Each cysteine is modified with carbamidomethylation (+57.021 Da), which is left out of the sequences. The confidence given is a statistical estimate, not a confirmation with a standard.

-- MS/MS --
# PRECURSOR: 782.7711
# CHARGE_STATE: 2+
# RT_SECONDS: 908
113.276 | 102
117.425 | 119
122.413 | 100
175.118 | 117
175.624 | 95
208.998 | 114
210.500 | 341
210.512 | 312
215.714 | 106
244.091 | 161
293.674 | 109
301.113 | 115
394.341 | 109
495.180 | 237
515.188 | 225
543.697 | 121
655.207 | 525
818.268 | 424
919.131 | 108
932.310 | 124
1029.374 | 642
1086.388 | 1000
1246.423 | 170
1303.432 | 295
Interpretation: SGSSCGPNYCCCR
Estimated probability: 99%
Runners-up: -
Modified residues: only the fixed ones | Chemical formula: C57H89N21O23S4 | Intensity explained: 64% | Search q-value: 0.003 | From protein: Uncharacterized protein LOC116305687 (LOC116305687, A0A6P8IWL1) | Residues: 144-156 | Measured neutral mass: 1563.528 Da | Order taken from the database: S1-S4
Interpreted peaks: y1 at 175.118 | b4-H2O at 301.113 | y3 at 495.180 | y7 2+ at 515.188 | y8 2+ at 543.697 | y4 at 655.207 | y5 at 818.268 | y6 at 932.310 | y7 at 1029.374 | y8 at 1086.388 | y9 at 1246.423

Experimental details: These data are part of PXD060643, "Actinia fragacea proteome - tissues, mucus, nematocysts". The sample analysed here came from Actinia fragacea. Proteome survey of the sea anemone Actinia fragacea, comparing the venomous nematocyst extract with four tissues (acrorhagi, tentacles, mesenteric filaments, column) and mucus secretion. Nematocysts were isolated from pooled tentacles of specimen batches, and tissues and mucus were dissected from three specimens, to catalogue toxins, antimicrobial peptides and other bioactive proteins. Conditions of this sample: material: nematocysts; extract: SDT buffer protein extract, trypsin digest. Proteins were proteolysed with trypsin. Instrument | Q Exactive HF.